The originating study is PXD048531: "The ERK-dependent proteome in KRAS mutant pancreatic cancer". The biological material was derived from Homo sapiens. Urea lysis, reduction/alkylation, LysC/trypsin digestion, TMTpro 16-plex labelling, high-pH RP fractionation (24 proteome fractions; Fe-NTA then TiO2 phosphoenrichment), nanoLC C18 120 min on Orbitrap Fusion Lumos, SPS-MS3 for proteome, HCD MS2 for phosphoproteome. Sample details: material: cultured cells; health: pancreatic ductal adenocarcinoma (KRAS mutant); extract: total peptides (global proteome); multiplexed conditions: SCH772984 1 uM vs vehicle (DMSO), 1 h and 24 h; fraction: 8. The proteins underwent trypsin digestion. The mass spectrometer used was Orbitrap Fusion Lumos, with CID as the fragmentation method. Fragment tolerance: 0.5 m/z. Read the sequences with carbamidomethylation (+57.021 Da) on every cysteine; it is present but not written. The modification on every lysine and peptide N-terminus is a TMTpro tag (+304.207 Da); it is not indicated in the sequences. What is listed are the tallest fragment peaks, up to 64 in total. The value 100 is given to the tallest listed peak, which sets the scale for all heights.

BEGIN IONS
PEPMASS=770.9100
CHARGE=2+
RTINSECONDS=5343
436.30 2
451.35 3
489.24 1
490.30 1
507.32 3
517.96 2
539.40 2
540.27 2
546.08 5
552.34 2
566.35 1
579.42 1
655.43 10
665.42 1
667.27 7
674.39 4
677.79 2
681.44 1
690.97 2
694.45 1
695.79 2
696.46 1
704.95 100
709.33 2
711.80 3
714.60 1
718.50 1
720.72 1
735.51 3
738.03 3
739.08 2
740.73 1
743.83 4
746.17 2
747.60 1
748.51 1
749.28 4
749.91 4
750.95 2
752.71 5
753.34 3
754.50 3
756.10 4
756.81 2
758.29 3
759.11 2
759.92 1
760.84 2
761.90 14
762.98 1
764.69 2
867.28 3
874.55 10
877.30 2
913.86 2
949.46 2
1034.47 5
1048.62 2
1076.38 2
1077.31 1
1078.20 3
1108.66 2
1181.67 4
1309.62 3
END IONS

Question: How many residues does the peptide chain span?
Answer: 10 residues.

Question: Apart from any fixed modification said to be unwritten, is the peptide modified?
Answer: None to report.

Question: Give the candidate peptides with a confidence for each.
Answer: QIQSLCFQVN (very high)

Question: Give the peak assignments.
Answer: 761.90: precursor-H2O++; 874.55: b5+; 667.27: y5+; 1034.47: b6+; 674.39: b3+; 1181.67: b7+; 1309.62: b8+; 507.32: y4+; 867.28: y7+